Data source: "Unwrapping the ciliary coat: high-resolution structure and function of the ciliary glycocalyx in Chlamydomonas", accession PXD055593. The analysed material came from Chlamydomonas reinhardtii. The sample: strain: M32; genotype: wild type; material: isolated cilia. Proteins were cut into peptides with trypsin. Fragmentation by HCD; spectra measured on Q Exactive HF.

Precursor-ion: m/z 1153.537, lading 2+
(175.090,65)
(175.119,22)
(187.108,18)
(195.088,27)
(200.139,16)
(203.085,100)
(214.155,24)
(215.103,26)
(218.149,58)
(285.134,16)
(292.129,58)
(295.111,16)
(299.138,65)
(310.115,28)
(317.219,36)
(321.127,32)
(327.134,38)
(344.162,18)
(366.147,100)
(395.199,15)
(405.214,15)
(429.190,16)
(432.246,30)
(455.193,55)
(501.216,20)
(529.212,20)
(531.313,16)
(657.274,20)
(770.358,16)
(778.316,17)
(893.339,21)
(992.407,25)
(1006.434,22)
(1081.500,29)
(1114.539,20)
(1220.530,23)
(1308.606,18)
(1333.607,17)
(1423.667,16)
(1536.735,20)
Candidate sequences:
- AMYYQIIDGHFSSFDVDVAK (confidence 0.90)
Mods: none
Formula: C106H152N24O32S
Theoretical neutral mass: 2305.0725 Da
Intensity explained: 78%
Bonds covered: 12 of 19
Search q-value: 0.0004
Order not fixed by the main ion series: A1-M2, G9-H10, F11-D15, A19-K20
Marked peaks: 218.149: y2, 317.219: y3, 432.246: y4, 531.313: y5, 1114.539: y10, 1308.606: y12, 1423.667: y13, 1536.735: y14, 203.085: b2, 366.147: b3, 529.212: b4, 657.274: b5, 770.358: b6, 200.139: y2-H2O, 175.090: a2, 501.216: a4, 187.108: int. DV-CO, 195.088: int. GH, 215.103: int. DV, 285.134: int. HF, 292.129: int. YQ, 295.111: int. MY, 299.138: int. YY-CO, 310.115: int. DGH, 327.134: int. YY, 405.214: int. YQI, 429.190: int. GHFS, 455.193: int. YYQ